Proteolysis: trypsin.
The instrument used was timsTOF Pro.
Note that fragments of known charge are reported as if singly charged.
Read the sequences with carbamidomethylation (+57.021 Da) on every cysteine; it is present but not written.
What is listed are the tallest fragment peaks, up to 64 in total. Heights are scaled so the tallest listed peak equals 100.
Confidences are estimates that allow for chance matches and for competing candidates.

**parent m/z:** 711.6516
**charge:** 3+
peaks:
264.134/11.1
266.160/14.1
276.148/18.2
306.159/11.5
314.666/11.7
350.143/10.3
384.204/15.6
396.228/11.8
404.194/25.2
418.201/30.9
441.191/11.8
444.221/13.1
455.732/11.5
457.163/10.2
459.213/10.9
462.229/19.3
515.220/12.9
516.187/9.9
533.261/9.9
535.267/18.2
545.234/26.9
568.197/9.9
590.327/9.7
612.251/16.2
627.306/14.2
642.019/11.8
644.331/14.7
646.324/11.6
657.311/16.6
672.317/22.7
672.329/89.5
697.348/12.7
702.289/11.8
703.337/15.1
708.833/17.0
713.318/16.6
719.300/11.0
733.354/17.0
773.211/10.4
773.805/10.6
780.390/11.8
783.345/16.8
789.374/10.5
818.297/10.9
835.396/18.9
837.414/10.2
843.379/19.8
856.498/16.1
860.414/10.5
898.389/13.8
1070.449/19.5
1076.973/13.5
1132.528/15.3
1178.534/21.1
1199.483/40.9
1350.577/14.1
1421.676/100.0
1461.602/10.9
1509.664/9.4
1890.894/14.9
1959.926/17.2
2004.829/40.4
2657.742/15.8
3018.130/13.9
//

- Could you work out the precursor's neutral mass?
  Computed: 2131.933 Da. Method: (m/z − 1.00728) × 3.

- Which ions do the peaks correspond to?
  int. VFH = 384.20 | b6^2 = 418.20 | y7-NH3^2 = 441.19 | y3-H2O = 444.22 | b7-NH3^2 = 459.21 | y3 = 462.23 | b4 = 535.27 | a5 = 644.33 | b5 = 672.33 | b12^2 = 719.30 | b6 = 835.40 | y7 = 898.39 | y9 = 1070.45 | b9 = 1178.53 | y10 = 1199.48 | b11 = 1350.58 | y12 = 1461.60 | y16 = 2004.83

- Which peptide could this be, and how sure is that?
  KCVFHYVEN[Deamidated]GDSAYWEK
Chance of being right: 98%
Not ruled out: none close

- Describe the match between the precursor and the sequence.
  Calc. m/z 711.6509, error +1.0 ppm.

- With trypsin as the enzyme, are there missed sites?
  The enzyme failed to cut after K1, giving a count of 1.

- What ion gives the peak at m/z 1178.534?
  mz=1178.534; ion=b9; description=the first 9 residues (KCVFHYVEN), charge 1+